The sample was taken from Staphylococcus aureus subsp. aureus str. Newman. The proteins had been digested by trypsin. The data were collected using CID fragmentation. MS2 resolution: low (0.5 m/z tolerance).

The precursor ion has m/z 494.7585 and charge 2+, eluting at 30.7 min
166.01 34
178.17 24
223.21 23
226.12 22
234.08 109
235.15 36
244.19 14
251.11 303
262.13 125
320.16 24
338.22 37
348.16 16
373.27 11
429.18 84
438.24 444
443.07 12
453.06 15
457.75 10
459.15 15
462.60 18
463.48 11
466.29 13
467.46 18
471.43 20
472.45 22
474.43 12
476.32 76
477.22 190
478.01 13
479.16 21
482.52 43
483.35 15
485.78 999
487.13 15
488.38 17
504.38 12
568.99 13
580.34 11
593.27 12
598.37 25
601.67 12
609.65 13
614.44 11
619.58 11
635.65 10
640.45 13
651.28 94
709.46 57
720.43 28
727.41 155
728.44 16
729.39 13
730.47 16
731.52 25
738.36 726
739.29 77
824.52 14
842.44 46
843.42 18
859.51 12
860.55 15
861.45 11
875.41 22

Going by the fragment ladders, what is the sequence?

The uncharged mass of the precursor at m/z 494.7585 (2+) is 987.502 Da.

Reading from the C-terminal end, the y series starts at water plus a proton (19.018):
y2 262.13: +243.11 = maybe D + K/Q, or E + N, or G + W, or R + S; order not shown
y? 651.28: +389.15 = an unassigned stretch
y? 738.36: +87.08 = S
y? 875.41: +137.05 = H
Remaining mass between the last y ion and MH+: 113.10 = L/I

b ladder as read from the N-terminus, with a proton (1.007) as the base:
b2 251.11: +250.10 = maybe H + L/I, or S + Y; order not shown
b3 338.22: +87.11 = S
b5 598.37: +260.15 = maybe E + M, or F + L/I, or L/I + M(+15.99), or P + Y; order not shown
b6 727.41: +129.04 = E
b7 842.44: +115.03 = D
What remains between the final b ion and the whole peptide (MH+, less water)? 128.06 = K/Q

Reading, N- to C-terminus: LHS[260.15]ED(K/Q) (unresolved stretches are given as masses). L = Leu or Ile.

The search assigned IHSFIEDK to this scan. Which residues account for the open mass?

FI accounts for the 260.15 gap (calc. 260.152).
Peptide mass: 987.503 Da (calculated).

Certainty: near certain, 99%
Annotated peaks: 262.13 y(2), 651.28 y(5), 738.36 y(6), 875.41 y(7), 438.24 y(7)++, 251.11 b(2), 338.22 b(3), 598.37 b(5), 727.41 b(6), 842.44 b(7), 720.43 y(6)-H2O, 429.18 y(7)-H2O++, 320.16 b(3)-H2O, 709.46 b(6)-H2O, 223.21 a(2), 234.08 b(2)-NH3 or b(4)-H2O++, 485.78 precursor-H2O++, 728.44 b(6) 13C, 739.29 y(6) 13C, 843.42 b(7) 13C